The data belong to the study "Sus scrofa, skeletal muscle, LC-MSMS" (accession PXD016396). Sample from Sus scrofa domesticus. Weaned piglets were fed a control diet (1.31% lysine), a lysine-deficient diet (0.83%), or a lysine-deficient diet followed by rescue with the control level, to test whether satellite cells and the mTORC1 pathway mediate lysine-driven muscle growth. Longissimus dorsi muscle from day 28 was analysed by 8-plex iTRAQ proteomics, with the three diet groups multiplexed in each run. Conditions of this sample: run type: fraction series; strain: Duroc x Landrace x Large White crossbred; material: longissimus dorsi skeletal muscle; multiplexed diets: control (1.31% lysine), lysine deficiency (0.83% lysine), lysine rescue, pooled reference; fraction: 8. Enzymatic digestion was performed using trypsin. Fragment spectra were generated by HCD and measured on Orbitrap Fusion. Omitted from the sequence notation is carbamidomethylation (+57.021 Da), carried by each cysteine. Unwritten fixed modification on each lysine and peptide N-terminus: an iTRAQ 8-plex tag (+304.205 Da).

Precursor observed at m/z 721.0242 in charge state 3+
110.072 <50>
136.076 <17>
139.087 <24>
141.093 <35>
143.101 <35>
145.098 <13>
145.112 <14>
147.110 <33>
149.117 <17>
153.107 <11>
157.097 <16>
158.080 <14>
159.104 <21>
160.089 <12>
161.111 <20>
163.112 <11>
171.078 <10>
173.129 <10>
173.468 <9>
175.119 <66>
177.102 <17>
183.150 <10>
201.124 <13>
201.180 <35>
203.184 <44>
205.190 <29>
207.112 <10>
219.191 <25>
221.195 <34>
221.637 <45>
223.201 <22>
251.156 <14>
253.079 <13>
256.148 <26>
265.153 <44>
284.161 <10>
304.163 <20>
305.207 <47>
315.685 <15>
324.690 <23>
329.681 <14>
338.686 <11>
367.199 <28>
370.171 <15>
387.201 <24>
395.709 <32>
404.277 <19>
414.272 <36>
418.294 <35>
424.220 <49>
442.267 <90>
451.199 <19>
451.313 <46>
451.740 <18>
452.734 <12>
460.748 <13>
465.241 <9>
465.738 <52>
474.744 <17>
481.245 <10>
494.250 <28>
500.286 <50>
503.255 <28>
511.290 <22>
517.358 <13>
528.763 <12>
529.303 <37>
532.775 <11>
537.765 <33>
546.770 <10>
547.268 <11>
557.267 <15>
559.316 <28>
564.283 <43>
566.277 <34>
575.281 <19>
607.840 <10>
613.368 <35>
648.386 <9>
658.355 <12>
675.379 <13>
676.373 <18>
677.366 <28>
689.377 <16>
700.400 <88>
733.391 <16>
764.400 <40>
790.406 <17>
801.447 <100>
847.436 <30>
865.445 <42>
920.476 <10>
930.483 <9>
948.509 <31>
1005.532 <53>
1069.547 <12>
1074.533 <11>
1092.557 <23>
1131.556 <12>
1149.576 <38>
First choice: HSFGGGTGSGFTSLLM(ox)ER, high
PTMs: oxidation on M16 | Chemical formula: C86[13C]7H145N26[15N]O30S | Calculated monoisotopic mass: 2160.0577 Da | Matched intensity: 62% | Cleavage: one end was not made by the enzyme
Ion assignments: 801.447: y7-CH4SO, 442.267: b1, 700.400: y6-CH4SO, 175.119: y1, 1005.532: y9-CH4SO, 465.738: b7-H2O^2+, 110.072: imm H, 500.286: y4-CH4SO, 424.220: b6^2+, 221.637: b1^2+, 265.153: b2^2+, 564.283: y4, 865.445: y7, 764.400: y6, 1149.576: b10, 529.303: b2, 414.272: a1, 613.368: y5-CH4SO, 566.277: b10-H2O^2+, 537.765: b9-H2O^2+, 395.709: b5^2+, 948.509: y8-CH4SO, 847.436: b6, 494.250: b8-H2O^2+, 677.366: y5, 367.199: b4^2+, 503.255: b8^2+, 256.148: b2-H2O^2+, 387.201: y3-CH4SO, 1092.557: b9, 511.290: b2-H2O, 304.163: y2, 575.281: b10^2+, 451.199: y3, 676.373: b3, 790.406: b5, 474.744: b7^2+, 733.391: b4, 329.681: b3-H2O^2+, 201.124: int(SL), 658.355: b3-H2O, 1131.556: b10-H2O, 1069.547: y9, 547.268: b9^2+ M+1, 338.686: b3^2+, 1074.533: b9-H2O, 173.129: int(SL-CO), 546.770: b9^2+, 930.483: b7-H2O, 648.386: a3